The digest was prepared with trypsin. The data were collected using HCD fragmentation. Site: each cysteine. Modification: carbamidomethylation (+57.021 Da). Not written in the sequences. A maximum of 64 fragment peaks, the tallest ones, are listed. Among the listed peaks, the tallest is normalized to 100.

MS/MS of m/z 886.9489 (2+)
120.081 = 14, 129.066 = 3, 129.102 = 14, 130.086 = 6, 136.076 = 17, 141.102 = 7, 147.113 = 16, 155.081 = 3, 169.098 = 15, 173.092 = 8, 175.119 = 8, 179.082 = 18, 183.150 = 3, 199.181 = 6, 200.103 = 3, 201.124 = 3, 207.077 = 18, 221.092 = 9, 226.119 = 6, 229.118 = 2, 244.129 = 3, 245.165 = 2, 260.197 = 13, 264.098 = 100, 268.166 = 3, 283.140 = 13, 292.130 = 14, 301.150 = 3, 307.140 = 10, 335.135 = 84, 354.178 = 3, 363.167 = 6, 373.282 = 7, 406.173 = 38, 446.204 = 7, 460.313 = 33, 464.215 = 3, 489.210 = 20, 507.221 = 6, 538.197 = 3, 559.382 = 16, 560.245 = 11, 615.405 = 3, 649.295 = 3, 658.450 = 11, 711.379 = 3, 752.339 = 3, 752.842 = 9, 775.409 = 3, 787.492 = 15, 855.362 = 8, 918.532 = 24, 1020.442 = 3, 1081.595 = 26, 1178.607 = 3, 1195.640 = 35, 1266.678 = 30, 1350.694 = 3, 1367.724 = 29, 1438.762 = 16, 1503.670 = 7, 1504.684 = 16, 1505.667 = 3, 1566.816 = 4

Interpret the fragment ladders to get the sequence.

The 2+ precursor ion, m/z 886.9489, has neutral mass 1771.883 Da.

Reading the y ions from the C-terminus, with water plus a proton (19.018) as the start:
y1 147.113: +128.095 = K
y2 260.197: +113.084 = L/I
y3 373.282: +113.085 = L/I
y4 460.313: +87.031 = S
y5 559.382: +99.069 = V
y6 658.450: +99.068 = V
y7 787.492: +129.042 = E
y8 918.532: +131.040 = M
y9 1081.595: +163.063 = Y
y10 1195.640: +114.045 = N
y11 1266.678: +71.038 = A
y12 1367.724: +101.046 = T
y13 1438.762: +71.038 = A
y(n) 1566.816: +128.054 = tentatively Q, or A + G, order unknown
Mass difference, last y ion to MH+: 206.07 = Y with the terminal +43.01

b fragments, read from the N-terminus, starting with one proton (1.007):
b1 207.077: +206.070 = Y with the terminal +43.01
b2 264.098: +57.021 = G
b3 335.135: +71.037 = A
b4 406.173: +71.038 = A
b5 507.221: +101.048 = T
b(n) 855.362: +348.141 = a gap, not read here

Match = [Carbamyl]-YGAATANYMEVVSLLK, mass (calc.) = 1771.881 Da. The mass differences alone cannot distinguish L from I.

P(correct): 99%
Ions assigned: y1 = 147.113; y2 = 260.197; y3 = 373.282; y4 = 460.313; y5 = 559.382; y6 = 658.450; y7 = 787.492; y8 = 918.532; y9 = 1081.595; y10 = 1195.640; y11 = 1266.678; y12 = 1367.724; y13 = 1438.762; y15 = 1566.816; b1 = 207.077; b2 = 264.098; b3 = 335.135; b4 = 406.173; b5 = 507.221; b8 = 855.362; y1-H2O = 129.102; y1-NH3 = 130.086; y10-NH3 = 1178.607; y12-NH3 = 1350.694; b5-H2O = 489.210; b6-H2O = 560.245; a1 = 179.082; a3 = 307.140; GA internal = 129.066; AT-H2O internal = 155.081; AT internal = 173.092; GAA internal = 200.103; SL internal = 201.124; AAT-H2O internal = 226.119; EV internal = 229.118; AAT internal = 244.129; GAAT internal = 301.150; NYME internal = 538.197; Imm-Y = 136.076